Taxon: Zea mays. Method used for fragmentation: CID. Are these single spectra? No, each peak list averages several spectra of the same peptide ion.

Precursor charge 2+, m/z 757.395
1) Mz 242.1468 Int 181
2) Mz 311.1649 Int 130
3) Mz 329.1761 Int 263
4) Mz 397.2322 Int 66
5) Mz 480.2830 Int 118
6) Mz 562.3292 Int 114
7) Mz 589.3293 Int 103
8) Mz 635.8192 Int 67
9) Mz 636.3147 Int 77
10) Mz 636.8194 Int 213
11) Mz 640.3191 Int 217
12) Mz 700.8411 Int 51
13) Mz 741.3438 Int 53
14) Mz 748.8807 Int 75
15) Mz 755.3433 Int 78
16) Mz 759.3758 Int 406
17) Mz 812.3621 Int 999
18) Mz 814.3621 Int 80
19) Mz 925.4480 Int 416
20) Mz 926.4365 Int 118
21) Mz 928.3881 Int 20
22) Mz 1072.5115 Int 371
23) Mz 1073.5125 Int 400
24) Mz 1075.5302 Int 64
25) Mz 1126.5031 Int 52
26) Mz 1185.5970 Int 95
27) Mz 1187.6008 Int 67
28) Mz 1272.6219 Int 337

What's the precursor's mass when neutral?
1512.775 Da. Working: subtract the proton mass 1.00728 from the m/z, then multiply by 2.

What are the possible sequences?
#1 IQSIFIGDC(+57.02)PVHK (99%)

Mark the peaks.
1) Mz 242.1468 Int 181 b2
2) Mz 311.1649 Int 130 b3-H2O
3) Mz 329.1761 Int 263 b3
4) Mz 397.2322 Int 66 unassigned
5) Mz 480.2830 Int 118 y4
6) Mz 562.3292 Int 114 unassigned
7) Mz 589.3293 Int 103 b5
8) Mz 635.8192 Int 67 unassigned
9) Mz 636.3147 Int 77 unassigned
10) Mz 636.8194 Int 213 y11++
11) Mz 640.3191 Int 217 y5
12) Mz 700.8411 Int 51 y12++
13) Mz 741.3438 Int 53 unassigned
14) Mz 748.8807 Int 75 p-NH3++
15) Mz 755.3433 Int 78 y6
16) Mz 759.3758 Int 406 unassigned
17) Mz 812.3621 Int 999 y7
18) Mz 814.3621 Int 80 unassigned
19) Mz 925.4480 Int 416 y8
20) Mz 926.4365 Int 118 y8 isotope
21) Mz 928.3881 Int 20 unassigned
22) Mz 1072.5115 Int 371 y9
23) Mz 1073.5125 Int 400 y9 isotope
24) Mz 1075.5302 Int 64 unassigned
25) Mz 1126.5031 Int 52 unassigned
26) Mz 1185.5970 Int 95 y10
27) Mz 1187.6008 Int 67 unassigned
28) Mz 1272.6219 Int 337 y11

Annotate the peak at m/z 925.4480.
That's y8 at m/z 925.4480, in other words the last 8 residues (IGDCPVHK), charge 1+.

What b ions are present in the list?
b2, b3 and b5.

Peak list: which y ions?
y4, y5, y6, y7, y8, y9, y10, y11 and y12.